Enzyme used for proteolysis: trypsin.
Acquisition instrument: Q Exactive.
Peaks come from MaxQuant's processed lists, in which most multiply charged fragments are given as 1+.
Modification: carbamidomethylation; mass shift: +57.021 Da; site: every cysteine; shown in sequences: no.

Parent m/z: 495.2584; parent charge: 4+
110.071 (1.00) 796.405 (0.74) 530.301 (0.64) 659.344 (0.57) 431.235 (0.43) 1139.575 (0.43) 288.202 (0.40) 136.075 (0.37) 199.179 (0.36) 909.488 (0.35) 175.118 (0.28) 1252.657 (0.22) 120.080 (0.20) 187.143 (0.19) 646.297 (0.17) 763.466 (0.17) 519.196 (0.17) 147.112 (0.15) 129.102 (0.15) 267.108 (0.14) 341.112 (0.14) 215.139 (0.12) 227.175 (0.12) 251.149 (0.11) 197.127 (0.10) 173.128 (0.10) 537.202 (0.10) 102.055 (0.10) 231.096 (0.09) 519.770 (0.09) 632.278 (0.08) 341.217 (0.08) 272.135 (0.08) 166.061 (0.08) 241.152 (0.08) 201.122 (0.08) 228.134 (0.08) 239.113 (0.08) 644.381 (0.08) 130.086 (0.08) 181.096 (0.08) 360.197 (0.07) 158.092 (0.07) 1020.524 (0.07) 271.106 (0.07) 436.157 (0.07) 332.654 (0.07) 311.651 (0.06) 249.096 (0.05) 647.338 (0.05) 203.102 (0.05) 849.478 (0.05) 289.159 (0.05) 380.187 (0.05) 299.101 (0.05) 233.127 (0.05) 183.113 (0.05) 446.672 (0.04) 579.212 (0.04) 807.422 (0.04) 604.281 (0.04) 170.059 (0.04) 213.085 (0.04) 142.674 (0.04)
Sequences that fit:
- NPYHTLLTELHEVAANR (99%)
PTMs: none | Precursor mass error: -1.2 ppm | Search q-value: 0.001
Assigned peaks: {"y1": 175.118, "y2": 289.159, "y3": 360.197, "y4": 431.235, "y5": 530.301, "y6": 659.344, "y7": 796.405, "y8": 909.488, "y9^2": 519.770, "y10": 1139.575, "y11": 1252.657, "y1-NH3": 158.092, "y2-NH3": 272.135, "y9-H2O": 1020.524, "internal TL-CO": 187.143, "internal TL-H2O": 197.127, "internal LL-CO": 199.179, "internal TE-CO": 203.102, "internal TE-H2O": 213.085, "internal TL": 215.139, "internal LL": 227.175, "internal TE": 231.096, "internal HT": 239.113, "internal HE-H2O": 249.096, "internal LH": 251.149, "internal HE": 267.108, "immonium E": 102.055, "immonium H": 110.071, "immonium Y": 136.075}